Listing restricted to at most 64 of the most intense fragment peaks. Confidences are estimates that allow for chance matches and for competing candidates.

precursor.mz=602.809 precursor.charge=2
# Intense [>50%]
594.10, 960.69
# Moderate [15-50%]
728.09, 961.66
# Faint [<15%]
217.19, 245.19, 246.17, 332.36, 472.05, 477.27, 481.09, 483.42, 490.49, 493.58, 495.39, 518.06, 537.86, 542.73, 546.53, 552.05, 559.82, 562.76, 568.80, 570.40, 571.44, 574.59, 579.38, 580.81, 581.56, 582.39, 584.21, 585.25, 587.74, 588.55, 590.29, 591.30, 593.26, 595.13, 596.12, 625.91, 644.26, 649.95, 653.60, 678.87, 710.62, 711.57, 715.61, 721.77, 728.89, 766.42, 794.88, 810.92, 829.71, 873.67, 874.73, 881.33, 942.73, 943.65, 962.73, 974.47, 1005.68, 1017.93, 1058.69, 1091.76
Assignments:
490.49  y4
653.60  y5
710.62  y6
873.67  y7
960.69  y8
1091.76  y9
546.53  y9++
245.19  b2
332.36  b3
495.39  b4
1058.69  b9
942.73  y8-H2O
217.19  a2
594.10  precursor-H2O++
711.57  y6 M+1
874.73  y7 M+1
961.66  y8 M+1
Ranked matches: {"LMSYGYMLVK": "99%"}
Calculated mass: 1203.6032 Da
Matched intensity: 64%
Bond coverage: 7 of 9
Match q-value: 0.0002
Order not shown by the fragments: M7-V9

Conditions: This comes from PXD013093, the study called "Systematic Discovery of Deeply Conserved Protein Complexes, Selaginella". This sample is of Selaginella moellendorffii origin. Conditions of this sample: run type: fraction series; material: green tissue; extract: native protein extract, size exclusion chromatography; fraction: SEC fraction 04. Peptides were produced with trypsin as the protease. MS/MS acquired on Orbitrap Fusion Lumos. Fragments were measured at unit resolution, so match them within 0.5 m/z.